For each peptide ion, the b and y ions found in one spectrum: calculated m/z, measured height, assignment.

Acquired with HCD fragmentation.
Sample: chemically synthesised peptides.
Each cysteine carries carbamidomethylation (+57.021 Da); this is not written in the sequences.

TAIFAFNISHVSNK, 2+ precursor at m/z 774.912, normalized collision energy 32
147.11 24 y1
173.09 98 b2
261.16 43 y2
286.18 98 b3
348.19 52 y3
433.24 20 b4
447.26 26 y4
504.28 11 b5
523.27 19 y9++
558.79 23 y10++
584.32 33 y5
601.32 9 b11++
632.33 25 y11++
671.35 75 y6
688.87 10 y12++
784.43 19 y7
878.48 11 b8
898.47 61 y8
1045.54 96 y9
1116.58 100 y10
1263.65 87 y11

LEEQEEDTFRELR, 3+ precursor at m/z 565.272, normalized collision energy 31
175.12 6 y1
243.13 27 b2
288.20 5 y2
372.18 3 b3
411.24 16 y6++
417.25 2 y3
468.75 8 y7++
533.27 14 y8++
597.79 22 y9++
661.82 26 y10++
726.34 100 y11++
790.86 46 y12++
821.46 2 y6
1277.56 1 b10

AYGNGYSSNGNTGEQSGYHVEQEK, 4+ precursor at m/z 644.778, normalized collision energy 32
147.11 31 y1
235.11 100 b2
276.16 19 y2
292.13 27 b3
385.20 23 y6++
404.21 23 y3
406.17 4 b4
463.19 8 b5
495.24 19 y8++
533.26 50 y4
538.75 42 y9++
602.78 23 y10++
621.94 8 y17+++
632.33 46 y5
667.30 15 y11++
695.82 65 y12++
746.34 35 y13++
769.38 58 y6
803.36 8 y14++
831.87 8 y15++
932.41 19 y17++
989.47 35 y8
1076.50 38 y9
1204.56 12 y10
1390.62 12 y12

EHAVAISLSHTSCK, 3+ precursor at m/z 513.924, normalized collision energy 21
267.11 6 b2
508.25 100 b5
516.76 2 y9++
552.28 6 y10++
601.81 6 y11++
637.33 17 y12++

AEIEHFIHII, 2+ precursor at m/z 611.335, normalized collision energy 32
132.10 6 y1
201.09 46 b2
245.19 28 y2
314.17 10 b3
382.24 21 y3
390.23 12 y6++
443.21 3 b4
454.75 11 y7++
489.25 100 b8++
495.33 6 y4
511.30 20 y8++
545.79 13 b9++
575.82 4 y9++
580.27 15 b5
642.40 10 y5
727.34 42 b6
779.46 18 y6
840.43 68 b7
908.50 13 y7
977.48 43 b8
1021.58 7 y8

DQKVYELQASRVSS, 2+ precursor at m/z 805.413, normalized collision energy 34
106.05 2 y1
193.08 3 y2
244.09 41 b2
372.19 16 b3
448.25 5 y4
471.26 47 b4
535.28 13 y5
606.32 21 y6
634.32 6 b5
659.84 3 b11++
683.87 19 y12++
709.38 5 b12++
734.38 30 y7
747.90 5 y13++
752.89 4 b13++
763.36 4 b6
847.46 34 y8
976.51 35 y9
1139.57 100 y10
1238.64 41 y11
1366.73 9 y12

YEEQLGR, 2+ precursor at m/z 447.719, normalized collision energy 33
175.12 7 y1
232.14 20 y2
293.11 25 b2
345.22 18 y3
422.16 2 b3
473.28 27 y4
602.33 100 y5
731.37 60 y6